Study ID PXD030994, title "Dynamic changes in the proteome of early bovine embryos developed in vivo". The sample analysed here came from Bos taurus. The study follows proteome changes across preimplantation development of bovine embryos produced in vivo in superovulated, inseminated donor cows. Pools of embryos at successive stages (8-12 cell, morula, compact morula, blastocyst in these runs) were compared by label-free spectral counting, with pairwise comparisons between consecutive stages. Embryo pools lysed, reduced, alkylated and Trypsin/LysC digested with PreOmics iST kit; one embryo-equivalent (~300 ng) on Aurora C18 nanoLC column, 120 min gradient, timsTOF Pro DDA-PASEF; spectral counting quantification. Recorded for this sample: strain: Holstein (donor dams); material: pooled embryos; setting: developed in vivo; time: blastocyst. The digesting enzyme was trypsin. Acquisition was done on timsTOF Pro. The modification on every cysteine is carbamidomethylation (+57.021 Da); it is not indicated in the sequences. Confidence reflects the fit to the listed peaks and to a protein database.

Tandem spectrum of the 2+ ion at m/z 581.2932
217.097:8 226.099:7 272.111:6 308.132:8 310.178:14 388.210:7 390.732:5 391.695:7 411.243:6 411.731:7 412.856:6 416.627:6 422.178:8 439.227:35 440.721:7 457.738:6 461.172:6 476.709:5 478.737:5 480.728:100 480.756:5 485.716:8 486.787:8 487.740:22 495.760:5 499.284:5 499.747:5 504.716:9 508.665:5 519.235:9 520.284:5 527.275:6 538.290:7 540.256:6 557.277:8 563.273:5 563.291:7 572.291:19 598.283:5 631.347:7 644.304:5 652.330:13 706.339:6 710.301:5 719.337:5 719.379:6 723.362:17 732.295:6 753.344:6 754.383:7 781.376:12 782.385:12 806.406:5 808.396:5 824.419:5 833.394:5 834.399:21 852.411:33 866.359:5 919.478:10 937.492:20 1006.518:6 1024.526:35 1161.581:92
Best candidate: HSTLVNEAYK
Posterior probability: 0.99
Formula: C51H80N14O17; Mass error: -9.2 ppm; Protein: Iron-sulfur cluster co-chaperone protein HscB (HSCB, A6QLM8); Location: 120-129; Protein's organism: Bos taurus; Residues whose order the peaks leave open: T3-L4, Y9-K10
Annotation: 308.132 -> b3-H2O, 310.178 -> y2, 439.227 -> b4, 520.284 -> b5-H2O, 538.290 -> b5, 572.291 -> precursor-H2O++, 652.330 -> b6, 706.339 -> y6-NH3, 723.362 -> y6, 781.376 -> b7, 782.385 -> b7 iso1, 824.419 -> a8, 834.399 -> b8-H2O, 852.411 -> b8, 919.478 -> y8-H2O, 937.492 -> y8, 1006.518 -> y9-H2O, 1024.526 -> y9, 1161.581 -> precursor